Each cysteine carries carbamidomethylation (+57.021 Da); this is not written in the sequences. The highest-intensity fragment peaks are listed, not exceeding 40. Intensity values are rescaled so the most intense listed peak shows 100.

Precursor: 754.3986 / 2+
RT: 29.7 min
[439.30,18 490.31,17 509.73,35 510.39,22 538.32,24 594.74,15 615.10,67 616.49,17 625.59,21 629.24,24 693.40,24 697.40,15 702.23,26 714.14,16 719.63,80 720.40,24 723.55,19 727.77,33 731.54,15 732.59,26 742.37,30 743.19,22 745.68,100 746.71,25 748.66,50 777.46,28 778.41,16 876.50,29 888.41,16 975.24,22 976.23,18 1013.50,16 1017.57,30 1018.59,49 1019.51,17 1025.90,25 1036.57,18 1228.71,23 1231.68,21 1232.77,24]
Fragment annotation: y4 (490.31), y6 +VI (702.23), y8 +EG (888.41), y9 +E (1017.57), y9++ (509.73), y11 +TI (1231.68), y11++ (616.49), b9 (1018.59), y7-NH3 (742.37), b6-H2O (731.54), b11-H2O (1228.71), prec-H2O++ (745.68), b9 M+1 (1019.51)
Proposed sequence: IYTIEEGVIVEDK - 99%
Modified residues: none
Elemental formula: C68H110N14O24
Calculated mass: 1506.7817 Da
Error: +0.6 ppm
Explained intensity: 35%
Bond coverage: 5 of 12
Neutral mass: 1506.783 Da
Stretches of unproven order: I1-Y2, T3-I4, E6-G7, V8-I9, V10-K13

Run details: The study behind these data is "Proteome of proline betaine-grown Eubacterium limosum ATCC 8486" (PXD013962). Sample: Eubacterium limosum. The sample: strain: ATCC 8486; material: cells; medium: defined medium with 50 mM proline betaine; treatment: growth substrate proline betaine. For digestion, trypsin was used. Recorded on Orbitrap Fusion. MS2 resolution: low (0.5 m/z tolerance).